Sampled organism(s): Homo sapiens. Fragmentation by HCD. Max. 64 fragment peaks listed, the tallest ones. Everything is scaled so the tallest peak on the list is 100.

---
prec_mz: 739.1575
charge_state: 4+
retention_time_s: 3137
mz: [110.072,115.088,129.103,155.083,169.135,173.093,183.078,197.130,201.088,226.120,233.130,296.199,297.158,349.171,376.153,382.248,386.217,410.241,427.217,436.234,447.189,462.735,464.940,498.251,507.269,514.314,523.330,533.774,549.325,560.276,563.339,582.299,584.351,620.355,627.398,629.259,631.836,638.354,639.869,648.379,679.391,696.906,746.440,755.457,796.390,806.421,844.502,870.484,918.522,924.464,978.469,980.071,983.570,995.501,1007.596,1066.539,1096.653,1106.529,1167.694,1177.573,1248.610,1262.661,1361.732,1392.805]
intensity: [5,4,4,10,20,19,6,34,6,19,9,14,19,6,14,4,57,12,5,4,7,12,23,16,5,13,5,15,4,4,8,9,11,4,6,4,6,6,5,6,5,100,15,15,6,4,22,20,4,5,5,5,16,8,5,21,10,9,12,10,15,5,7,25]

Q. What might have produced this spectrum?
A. EAPYDAIHVGAAAPVVPQALIDQLKPGGR (prob. 99%)

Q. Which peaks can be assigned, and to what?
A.
ion	m/z
Imm-H	110.072
internal PG	155.083
internal PV-CO	169.135
a2	173.093
b2-H2O	183.078
internal PV	197.130
b2	201.088
internal PQ	226.120
internal PVV	296.199
internal PQA	297.158
internal PYD	376.153
y4	386.217
internal PQAL	410.241
internal APYD	447.189
y13+++	464.940
y5	514.314
internal PQALI	523.330
internal PYDAI	560.276
y16+++	563.339
y11++	584.351
y6	627.398
b6-H2O	629.259
internal PQALID	638.354
y12-NH3++	639.869
y12++	648.379
y13++	696.906
y14++	746.440
y7	755.457
y16++	844.502
y8	870.484
y27+++	918.522
b9-H2O	978.469
y9	983.570
y10	1096.653
b11-H2O	1106.529
y11	1167.694
b12-H2O	1177.573
b13-H2O	1248.610
b27++	1361.732
y13	1392.805

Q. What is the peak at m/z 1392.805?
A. m/z 1392.805 is y13: the last 13 residues (PQALIDQLKPGGR), charge 1+.

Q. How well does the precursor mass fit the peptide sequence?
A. That is an error of +6.3 ppm, since the calculated m/z is 739.1528.

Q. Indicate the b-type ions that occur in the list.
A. b2 and b27.

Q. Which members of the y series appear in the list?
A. y4, y5, y6, y7, y8, y9, y10, y11, y12, y13, y14, y16 and y27.